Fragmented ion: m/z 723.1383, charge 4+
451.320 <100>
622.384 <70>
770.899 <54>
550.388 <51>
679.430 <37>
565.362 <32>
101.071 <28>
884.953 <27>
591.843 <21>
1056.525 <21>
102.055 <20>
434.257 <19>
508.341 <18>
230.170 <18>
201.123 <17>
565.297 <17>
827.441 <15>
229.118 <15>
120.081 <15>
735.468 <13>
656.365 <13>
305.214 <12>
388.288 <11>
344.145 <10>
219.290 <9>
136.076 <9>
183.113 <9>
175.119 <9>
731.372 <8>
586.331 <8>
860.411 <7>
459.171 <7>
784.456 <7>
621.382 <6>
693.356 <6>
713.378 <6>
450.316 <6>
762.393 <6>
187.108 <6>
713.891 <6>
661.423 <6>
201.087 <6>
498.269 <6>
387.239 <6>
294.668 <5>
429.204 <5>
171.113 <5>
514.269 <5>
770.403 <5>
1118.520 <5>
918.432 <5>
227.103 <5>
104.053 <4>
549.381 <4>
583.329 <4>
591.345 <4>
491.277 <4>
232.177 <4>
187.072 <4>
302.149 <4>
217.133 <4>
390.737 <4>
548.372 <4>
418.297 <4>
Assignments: y1 451.320; b8²⁺ 770.899; y2 550.388; y3 679.430; immonium Q 101.071; b10²⁺ 884.953; b5²⁺ 591.843; b13²⁺ 1056.525; immonium E 102.055; b1 434.257; int. DI-CO 201.123; b2 565.297; b9²⁺ 827.441; int. DI 229.118; b6²⁺ 656.365; tag ion 305.214; int. DID 344.145; int. DLDD 459.171; b3 693.356; b8-NH3²⁺ 762.393; y3-H2O 661.423; immonium M 104.053; b5-NH3²⁺ 583.329
Ranking:
- [+304.2071]-EMQGK[+304.2071]ENDIDLDDVEVK[+304.2071] 99%
Modified residues: a TMTpro tag on the N-terminus, a TMTpro tag on K5 and a TMTpro tag on K17 | Formula: C105[13C]21H208N24[15N]6O43S | Calculated mass: 2888.5259 Da | Error: -0.6 ppm | Explained intensity: 58% | Bond coverage: 12 of 16 | Residues whose order the peaks leave open: G4-K5, N7-D8, L11-D13

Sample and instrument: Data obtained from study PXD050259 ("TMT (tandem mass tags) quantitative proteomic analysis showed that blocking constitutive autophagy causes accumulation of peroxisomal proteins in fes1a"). The sample was obtained from Arabidopsis thaliana. Sample details: material: seedlings; medium: MS solid medium. Protease for the digest: trypsin. MS2 spectra: HCD, acquired on Q Exactive HF.